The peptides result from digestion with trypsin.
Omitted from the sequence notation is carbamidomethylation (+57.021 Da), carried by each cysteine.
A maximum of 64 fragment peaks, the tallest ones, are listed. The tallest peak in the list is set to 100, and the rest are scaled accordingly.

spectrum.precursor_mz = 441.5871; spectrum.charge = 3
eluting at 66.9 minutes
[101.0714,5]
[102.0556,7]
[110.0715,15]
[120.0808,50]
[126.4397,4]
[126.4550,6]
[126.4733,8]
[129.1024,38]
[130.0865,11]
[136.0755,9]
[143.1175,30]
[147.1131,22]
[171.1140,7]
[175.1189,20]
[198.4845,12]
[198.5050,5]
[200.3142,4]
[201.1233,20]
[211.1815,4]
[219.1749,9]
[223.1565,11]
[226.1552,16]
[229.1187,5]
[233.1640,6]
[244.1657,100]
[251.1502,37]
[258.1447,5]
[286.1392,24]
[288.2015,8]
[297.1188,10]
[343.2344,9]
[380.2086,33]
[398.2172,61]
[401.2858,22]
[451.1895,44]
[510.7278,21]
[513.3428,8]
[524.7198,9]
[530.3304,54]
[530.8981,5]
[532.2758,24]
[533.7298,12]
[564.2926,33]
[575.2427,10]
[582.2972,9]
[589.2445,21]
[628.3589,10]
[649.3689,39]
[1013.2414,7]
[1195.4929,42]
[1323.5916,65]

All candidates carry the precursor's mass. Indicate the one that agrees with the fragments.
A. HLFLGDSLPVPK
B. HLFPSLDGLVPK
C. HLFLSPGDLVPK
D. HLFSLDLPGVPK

HLFPSLDGLVPK, choice B. Matched b and y ions stand at 5 for A, 8 for B, 6 for C and 5 for D.

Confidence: 0.99
Interpreted peaks: 147.1131: y1 +K; 244.1657: y2 +P; 343.2344: y3 +V; 513.3428: y5 +GL; 628.3589: y6 +D; 251.1502: b2 +HL; 398.2172: b3 +F; 582.2972: b5 +PS; 129.1024: y1-H2O; 130.0865: y1-NH3; 226.1552: y2-H2O; 380.2086: b3-H2O; 564.2926: b5-H2O; 223.1565: a2; 286.1392: int. LDG; 110.0715: Imm-H; 120.0808: Imm-F